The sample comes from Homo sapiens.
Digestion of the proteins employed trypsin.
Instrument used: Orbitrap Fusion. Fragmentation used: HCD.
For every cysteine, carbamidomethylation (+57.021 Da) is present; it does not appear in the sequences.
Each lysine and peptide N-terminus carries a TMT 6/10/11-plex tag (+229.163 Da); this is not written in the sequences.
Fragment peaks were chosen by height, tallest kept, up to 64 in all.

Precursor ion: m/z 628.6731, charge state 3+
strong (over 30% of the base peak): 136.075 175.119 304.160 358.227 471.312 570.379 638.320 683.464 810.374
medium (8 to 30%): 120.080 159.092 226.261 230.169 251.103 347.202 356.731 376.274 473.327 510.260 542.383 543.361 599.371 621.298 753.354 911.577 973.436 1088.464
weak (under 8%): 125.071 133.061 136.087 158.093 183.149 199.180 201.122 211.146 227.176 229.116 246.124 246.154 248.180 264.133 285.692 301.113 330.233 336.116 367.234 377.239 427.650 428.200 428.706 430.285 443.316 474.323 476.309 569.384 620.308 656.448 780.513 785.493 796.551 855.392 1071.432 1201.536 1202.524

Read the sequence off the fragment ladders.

The precursor at m/z 628.6731, charge 3+, has a neutral mass of 1882.997 Da.

y-ion series, C-terminus onward, starting at 19.018 (water plus a proton):
y1 175.119: +156.101 = R
y2 246.154: +71.035 = A
y3 347.202: +101.048 = T
y4 510.260: +163.058 = Y
y5 638.320: +128.060 = Q
y6 753.354: +115.034 = D
y7 810.374: +57.020 = G
y8 973.436: +163.062 = Y
y9 1088.464: +115.028 = D
y10 1201.536: +113.072 = L/I
From the last y ion to the intact peptide (MH+): 682.47 = a gap of unknown composition

b ions read from the N-terminal end; the starting point is a proton (1.007):
b1 358.227: +357.220 = Q with the terminal +229.16
b2 471.312: +113.085 = L/I
b3 570.379: +99.067 = V
b4 683.464: +113.085 = L/I
b5 796.551: +113.087 = L/I
b6 911.577: +115.026 = D

For the matched peptide, QLVLIDYGDQYTAR, the calculated mass is 1882.999 Da. These steps cannot tell L from I.

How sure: 0.99
Matched peaks: 136.075 imm Y, 158.093 y1-NH3, 175.119 y1, 199.180 internal LI-CO, 201.122 internal ID-CO, 227.176 internal LI, 229.116 internal ID, 230.169 cleaved tag, 246.154 y2, 301.113 internal GDQ, 330.233 a1, 336.116 internal DYG, 347.202 y3, 358.227 b1, 443.316 a2, 471.312 b2, 510.260 y4, 542.383 a3, 570.379 b3, 620.308 y5-H2O, 621.298 y5-NH3, 638.320 y5, 683.464 b4, 753.354 y6, 796.551 b5, 810.374 y7, 911.577 b6, 973.436 y8, 1071.432 y9-NH3, 1088.464 y9, 1201.536 y10